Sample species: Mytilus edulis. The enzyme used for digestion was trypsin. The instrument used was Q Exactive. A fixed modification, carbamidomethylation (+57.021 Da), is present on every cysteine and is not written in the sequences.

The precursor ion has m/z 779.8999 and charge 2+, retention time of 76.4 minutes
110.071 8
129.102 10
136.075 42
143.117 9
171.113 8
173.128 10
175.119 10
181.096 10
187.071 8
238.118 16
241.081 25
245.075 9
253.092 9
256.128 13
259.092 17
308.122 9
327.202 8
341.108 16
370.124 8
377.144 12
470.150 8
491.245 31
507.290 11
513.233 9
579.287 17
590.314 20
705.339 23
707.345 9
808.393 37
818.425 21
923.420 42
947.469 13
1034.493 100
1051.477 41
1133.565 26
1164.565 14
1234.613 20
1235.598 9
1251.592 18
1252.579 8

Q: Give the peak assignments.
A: 491.245 y4, 590.314 y5 +V, 705.339 y6 +D, 818.425 y7 +I, 947.469 y8 +E, 1034.493 y9 +S, 1133.565 y10 +V, 1234.613 y11 +T, 171.113 b2 +GL, 129.102 y1-H2O, 507.290 b6-H2O, 143.117 a2, 238.118 int. GPT-H2O, 256.128 int. GPT

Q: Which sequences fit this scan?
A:
- GLGPTVSEIDVSQEK 99%

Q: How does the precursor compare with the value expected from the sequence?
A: Theoretical m/z = 779.9016, thus error = -2.2 ppm.

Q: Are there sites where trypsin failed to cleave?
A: It has none.